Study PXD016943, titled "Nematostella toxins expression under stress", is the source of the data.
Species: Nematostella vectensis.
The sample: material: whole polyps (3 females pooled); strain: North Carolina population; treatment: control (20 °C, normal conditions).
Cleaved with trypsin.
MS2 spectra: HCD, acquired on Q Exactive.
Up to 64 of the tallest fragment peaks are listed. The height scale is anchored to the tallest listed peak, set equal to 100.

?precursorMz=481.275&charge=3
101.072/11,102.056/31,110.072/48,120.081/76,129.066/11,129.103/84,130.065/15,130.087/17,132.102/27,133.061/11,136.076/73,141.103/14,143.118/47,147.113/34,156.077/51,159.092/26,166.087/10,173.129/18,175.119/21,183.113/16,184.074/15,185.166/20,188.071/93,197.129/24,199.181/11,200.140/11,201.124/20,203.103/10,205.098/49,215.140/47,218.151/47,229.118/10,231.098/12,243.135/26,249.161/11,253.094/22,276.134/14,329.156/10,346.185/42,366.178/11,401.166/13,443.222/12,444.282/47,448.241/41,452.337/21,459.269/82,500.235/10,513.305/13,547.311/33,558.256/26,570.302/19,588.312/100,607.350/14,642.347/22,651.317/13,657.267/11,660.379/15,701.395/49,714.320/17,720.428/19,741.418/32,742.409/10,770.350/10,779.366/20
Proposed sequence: IKVGDEVLEINGR (prob. 99%)
Modified residues: none | Matched intensity: 24% | Cleavages seen: 7 of 12 | Source protein: Uncharacterized protein (NEMVEDRAFT_v1g20232, A7S157) | Protein's organism: Nematostella vectensis | Residues whose order the peaks leave open: I1-D5, N11-G12
Ions assigned: {"102.056": "E immonium", "175.119": "y_1", "329.156": "y_3-NH3", "346.185": "y_3", "401.166": "int VGDE", "459.269": "y_4", "513.305": "b_5", "570.302": "y_5-H2O", "588.312": "y_5", "642.347": "b_6", "701.395": "y_6", "741.418": "b_7"}